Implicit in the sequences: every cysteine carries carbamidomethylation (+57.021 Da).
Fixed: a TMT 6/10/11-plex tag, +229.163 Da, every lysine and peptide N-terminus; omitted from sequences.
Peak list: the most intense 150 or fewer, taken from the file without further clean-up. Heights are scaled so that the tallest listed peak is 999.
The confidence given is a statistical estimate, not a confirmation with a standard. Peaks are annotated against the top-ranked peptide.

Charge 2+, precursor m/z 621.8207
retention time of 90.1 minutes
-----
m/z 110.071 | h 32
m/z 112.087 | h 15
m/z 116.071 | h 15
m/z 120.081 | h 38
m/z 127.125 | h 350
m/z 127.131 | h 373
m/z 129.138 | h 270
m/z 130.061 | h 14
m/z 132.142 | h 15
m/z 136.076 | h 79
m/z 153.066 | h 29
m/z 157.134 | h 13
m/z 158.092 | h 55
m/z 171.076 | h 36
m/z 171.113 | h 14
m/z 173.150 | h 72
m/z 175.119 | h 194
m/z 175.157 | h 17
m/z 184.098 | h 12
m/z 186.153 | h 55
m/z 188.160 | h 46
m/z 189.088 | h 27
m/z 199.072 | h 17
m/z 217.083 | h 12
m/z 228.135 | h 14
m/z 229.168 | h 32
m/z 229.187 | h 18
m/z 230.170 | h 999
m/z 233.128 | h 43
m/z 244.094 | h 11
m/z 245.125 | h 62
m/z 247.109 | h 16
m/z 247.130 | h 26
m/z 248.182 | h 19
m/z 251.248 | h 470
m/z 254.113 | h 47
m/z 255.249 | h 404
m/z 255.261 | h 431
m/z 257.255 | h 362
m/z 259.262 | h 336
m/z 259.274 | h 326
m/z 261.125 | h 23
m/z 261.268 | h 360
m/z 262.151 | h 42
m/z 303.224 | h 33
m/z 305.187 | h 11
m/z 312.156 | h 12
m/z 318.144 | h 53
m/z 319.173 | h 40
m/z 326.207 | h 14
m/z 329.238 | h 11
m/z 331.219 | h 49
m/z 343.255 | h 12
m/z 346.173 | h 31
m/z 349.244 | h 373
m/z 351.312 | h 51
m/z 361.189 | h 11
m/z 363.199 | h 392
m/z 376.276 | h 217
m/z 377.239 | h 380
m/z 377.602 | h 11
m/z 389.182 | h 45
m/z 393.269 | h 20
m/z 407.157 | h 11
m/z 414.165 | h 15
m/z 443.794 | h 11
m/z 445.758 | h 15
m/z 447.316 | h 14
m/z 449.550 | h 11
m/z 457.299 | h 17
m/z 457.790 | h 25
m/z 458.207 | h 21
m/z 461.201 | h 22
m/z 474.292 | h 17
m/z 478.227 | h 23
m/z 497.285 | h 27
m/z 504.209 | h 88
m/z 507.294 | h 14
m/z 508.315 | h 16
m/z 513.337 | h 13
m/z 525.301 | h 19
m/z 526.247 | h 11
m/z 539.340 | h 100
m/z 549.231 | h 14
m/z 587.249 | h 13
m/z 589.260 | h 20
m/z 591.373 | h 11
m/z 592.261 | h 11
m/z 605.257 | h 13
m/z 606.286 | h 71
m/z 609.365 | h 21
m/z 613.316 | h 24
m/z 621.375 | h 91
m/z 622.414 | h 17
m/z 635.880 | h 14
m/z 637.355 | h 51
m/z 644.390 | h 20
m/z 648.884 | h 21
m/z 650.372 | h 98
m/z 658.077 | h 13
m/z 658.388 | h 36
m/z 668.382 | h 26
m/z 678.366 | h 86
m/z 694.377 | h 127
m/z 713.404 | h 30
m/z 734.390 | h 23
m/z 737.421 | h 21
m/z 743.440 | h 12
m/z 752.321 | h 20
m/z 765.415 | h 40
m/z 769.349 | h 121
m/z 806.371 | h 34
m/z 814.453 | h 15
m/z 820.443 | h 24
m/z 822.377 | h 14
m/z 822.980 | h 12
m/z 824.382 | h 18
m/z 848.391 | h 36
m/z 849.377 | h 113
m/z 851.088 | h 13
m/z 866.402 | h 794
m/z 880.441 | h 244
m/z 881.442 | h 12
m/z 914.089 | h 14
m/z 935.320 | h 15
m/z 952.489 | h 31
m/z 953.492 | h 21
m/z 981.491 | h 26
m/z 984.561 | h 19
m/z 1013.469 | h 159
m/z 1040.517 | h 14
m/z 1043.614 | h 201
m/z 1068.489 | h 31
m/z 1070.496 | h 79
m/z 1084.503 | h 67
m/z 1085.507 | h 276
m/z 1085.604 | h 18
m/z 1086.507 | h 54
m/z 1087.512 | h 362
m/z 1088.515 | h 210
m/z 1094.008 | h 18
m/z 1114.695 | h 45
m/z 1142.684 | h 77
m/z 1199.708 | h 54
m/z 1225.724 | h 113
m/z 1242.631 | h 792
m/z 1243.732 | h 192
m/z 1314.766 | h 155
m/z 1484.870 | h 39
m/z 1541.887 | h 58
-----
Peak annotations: 175.119 y1; 262.151 y2; 363.199 y3; 478.227 y4; 606.286 y6; 769.349 y7; 866.402 y8; 377.239 b1; 474.292 b2; 637.355 b3; 694.377 b4; 765.415 b5; 880.441 b6; 981.491 b7; 158.092 y1-NH3; 245.125 y2-NH3; 346.173 y3-NH3; 461.201 y4-NH3; 589.260 y6-NH3; 752.321 y7-NH3; 848.391 y8-H2O; 849.377 y8-NH3; 349.244 a1; 609.365 a3; 737.421 a5; 953.492 a7; 1242.631 precursor; 244.094 GAD internal; 318.144 PYG internal; 389.182 PYGA internal; 407.157 YGAD internal; 504.209 PYGAD internal; 605.257 PYGADT internal; 112.087 immonium R-NH3; 120.081 immonium F; 136.076 immonium Y; 230.170 intact tag; 127.125 tag reporter; 127.131 tag reporter; 129.138 tag reporter; 881.442 b6+i
Proposed sequence: FPYGADTSR
Chance of being right: 99%
Mass error: +2.0 ppm
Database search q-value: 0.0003
Taxon: Mytilus galloprovincialis

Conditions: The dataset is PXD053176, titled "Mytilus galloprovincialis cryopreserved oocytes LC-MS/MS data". Source organism: Mytilus galloprovincialis. Sample details: material: oocytes; multiplexed conditions: seawater control, DMSO 1.5 M, ethylene glycol 1.5 M, each cryoprotectant with flash freezing or monitored slow freezing; fraction: 4. The sample was digested using trypsin. MS used: LTQ Orbitrap Elite.